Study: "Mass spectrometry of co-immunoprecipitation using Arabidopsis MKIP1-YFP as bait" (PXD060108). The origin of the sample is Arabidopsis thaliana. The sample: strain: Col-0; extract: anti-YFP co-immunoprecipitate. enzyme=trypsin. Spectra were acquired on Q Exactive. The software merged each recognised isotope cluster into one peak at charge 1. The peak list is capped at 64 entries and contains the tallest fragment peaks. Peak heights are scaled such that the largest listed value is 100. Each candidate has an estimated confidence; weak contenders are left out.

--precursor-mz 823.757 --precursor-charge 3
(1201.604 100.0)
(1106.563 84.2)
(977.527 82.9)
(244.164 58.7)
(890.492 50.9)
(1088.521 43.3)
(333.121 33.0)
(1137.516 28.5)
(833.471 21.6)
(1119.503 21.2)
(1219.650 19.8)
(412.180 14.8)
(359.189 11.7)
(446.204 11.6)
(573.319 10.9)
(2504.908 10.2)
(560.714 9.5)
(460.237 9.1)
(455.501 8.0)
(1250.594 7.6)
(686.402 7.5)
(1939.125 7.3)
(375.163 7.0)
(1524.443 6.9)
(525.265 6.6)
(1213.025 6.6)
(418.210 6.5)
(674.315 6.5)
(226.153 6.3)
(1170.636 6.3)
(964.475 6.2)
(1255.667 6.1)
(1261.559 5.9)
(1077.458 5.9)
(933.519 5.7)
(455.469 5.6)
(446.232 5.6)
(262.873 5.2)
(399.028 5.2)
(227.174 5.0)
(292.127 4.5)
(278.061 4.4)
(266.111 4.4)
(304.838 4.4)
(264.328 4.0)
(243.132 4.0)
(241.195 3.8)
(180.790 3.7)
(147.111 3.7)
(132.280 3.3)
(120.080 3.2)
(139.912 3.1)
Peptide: ETAQLMYQTALIESGFILTDPK, 50% / ETAQLMYQTALIESGFLLTDPK, 50%
Precursor neutral mass: 2468.249 Da
Annotation (first sequence):
| m/z | ion |
|---|---|
| 120.080 | immonium F |
| 147.111 | y(1) |
| 226.153 | y(2)-H2O |
| 227.174 | internal LI |
| 243.132 | internal IE |
| 244.164 | y(2) |
| 292.127 | internal YQ |
| 359.189 | y(3) |
| 412.180 | b(4)-H2O |
| 460.237 | y(4) |
| 525.265 | b(5)-H2O |
| 573.319 | y(5) |
| 674.315 | b(6) |
| 686.402 | y(6) |
| 833.471 | y(7) |
| 890.492 | y(8) |
| 977.527 | y(9) |
| 1106.563 | y(10) |
| 1119.503 | b(10)-H2O |
| 1137.516 | b(10) |
| 1219.650 | y(11) |
| 1250.594 | b(11) |